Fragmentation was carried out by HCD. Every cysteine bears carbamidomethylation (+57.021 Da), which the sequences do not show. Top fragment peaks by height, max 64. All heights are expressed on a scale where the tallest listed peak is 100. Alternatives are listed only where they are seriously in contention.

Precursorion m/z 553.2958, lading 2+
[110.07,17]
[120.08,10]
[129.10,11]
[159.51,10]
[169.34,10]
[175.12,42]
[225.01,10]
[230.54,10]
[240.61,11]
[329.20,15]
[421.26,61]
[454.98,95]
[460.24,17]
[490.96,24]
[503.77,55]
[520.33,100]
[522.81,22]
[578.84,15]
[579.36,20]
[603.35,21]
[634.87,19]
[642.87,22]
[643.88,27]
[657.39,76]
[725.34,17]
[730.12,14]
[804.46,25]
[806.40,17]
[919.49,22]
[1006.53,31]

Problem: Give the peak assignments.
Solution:
y1 175.12
y3 421.26
y4 520.33
y5 657.39
y5(2+) 329.20
y6 804.46
y7 919.49
y7(2+) 460.24
y8 1006.53
y8(2+) 503.77
imm. H 110.07
imm. F 120.08

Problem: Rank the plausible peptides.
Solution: VSDFHVFVR (0.99)

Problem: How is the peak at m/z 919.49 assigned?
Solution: The peak at m/z 919.49 belongs to y7, i.e. the last 7 residues (DFHVFVR), charge 1+.